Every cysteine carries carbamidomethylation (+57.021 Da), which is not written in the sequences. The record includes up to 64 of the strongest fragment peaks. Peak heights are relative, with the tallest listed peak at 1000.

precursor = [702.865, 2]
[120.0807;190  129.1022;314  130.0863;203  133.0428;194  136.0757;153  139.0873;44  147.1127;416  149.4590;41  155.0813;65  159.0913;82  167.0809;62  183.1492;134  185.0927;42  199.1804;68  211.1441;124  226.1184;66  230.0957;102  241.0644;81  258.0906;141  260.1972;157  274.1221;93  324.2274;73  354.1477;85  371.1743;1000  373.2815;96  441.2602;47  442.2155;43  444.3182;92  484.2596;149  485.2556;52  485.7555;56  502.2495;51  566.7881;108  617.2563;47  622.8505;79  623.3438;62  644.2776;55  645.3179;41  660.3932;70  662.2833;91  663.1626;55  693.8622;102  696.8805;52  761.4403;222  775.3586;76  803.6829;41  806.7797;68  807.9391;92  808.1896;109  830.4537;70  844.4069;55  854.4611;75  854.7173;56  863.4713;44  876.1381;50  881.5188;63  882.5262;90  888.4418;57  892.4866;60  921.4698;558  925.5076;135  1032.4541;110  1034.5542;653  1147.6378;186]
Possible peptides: {"CPILCTSEALLK": 0.99}
PTMs: only the fixed ones; Chemical formula: C60H105N15O19S2; Theoretical neutral mass: 1403.7153 Da; Matched intensity: 65%; Backbone bonds with an ion: 10 of 11; From protein: Zinc finger protein 91-like (LOC113507241, A0A7E5X0B4); Residues: 1181-1192; Protein's organism: Trichoplusia ni; Precursor neutral mass: 1403.715 Da; Residues whose order the peaks leave open: S7-E8
Explained peaks:
129.1022 y(1)-H2O
130.0863 y(1)-NH3
133.0428 a(1)
147.1127 y(1)
183.1492 internal-PI-CO
211.1441 internal-PI
230.0957 a(2)
258.0906 b(2)
260.1972 y(2)
274.1221 internal-LC
324.2274 internal-PIL
371.1743 b(3)
373.2815 y(3)
444.3182 y(4)
484.2596 b(4)
622.8505 y(11)++
660.3932 y(6)
693.8622 p-H2O++
761.4403 y(7)
921.4698 y(8)
1032.4541 b(9)
1034.5542 y(9)
1147.6378 y(10)

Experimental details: Organism of origin: Trichoplusia ni. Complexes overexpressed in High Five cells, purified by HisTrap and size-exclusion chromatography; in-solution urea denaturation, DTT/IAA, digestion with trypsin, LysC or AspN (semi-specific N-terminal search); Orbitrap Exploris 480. The sample was digested using trypsin. Instrument used: Orbitrap Exploris 480. Fragmentation used: HCD.